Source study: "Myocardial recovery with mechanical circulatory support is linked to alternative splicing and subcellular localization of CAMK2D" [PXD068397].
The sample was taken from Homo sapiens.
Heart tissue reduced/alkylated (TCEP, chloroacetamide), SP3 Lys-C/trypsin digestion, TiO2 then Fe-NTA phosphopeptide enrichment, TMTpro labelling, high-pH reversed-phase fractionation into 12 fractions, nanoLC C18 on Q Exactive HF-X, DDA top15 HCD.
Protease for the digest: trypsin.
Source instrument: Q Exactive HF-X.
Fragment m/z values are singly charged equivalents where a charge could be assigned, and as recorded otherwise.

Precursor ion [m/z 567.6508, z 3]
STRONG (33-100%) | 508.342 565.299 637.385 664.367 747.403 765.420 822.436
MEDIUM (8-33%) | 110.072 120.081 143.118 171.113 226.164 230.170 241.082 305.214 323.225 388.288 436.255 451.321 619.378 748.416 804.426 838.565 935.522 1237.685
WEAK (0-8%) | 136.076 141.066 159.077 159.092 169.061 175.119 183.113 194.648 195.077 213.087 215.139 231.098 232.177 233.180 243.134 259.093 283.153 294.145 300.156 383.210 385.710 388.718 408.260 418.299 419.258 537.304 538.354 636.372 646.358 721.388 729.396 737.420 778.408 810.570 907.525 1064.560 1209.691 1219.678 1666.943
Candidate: [+304.2071]-MEVTGLEEGK[+304.2071] (0.99)
Molecular formula: C61[13C]14H127N13[15N]4O24S
Precursor error: -0.4 ppm
Backbone bonds with an ion: 9 of 9
Protein's organism: Homo sapiens
Stretches of unproven order: none
Fragment ions: y1 at 451.321 | y1^2+ at 226.164 | y2 at 508.342 | y3 at 637.385 | b1 at 436.255 | b2 at 565.299 | b3 at 664.367 | b4 at 765.420 | b5 at 822.436 | b6 at 935.522 | b7 at 1064.560 | y3-H2O at 619.378 | y4-H2O at 748.416 | b3-H2O at 646.358 | b4-H2O at 747.403 | b5-H2O at 804.426 | a1 at 408.260 | a2 at 537.304 | a3 at 636.372 | a4 at 737.420 | a6 at 907.525 | internal-TG-H2O at 141.066 | internal-GL-CO at 143.118 | internal-TG at 159.077 | internal-GL at 171.113 | internal-LE-CO at 215.139 | internal-EE-CO at 231.098 | internal-EE-H2O at 241.082 | internal-LE at 243.134 | internal-EE at 259.093 | internal-GLE at 300.156 | tag ion at 305.214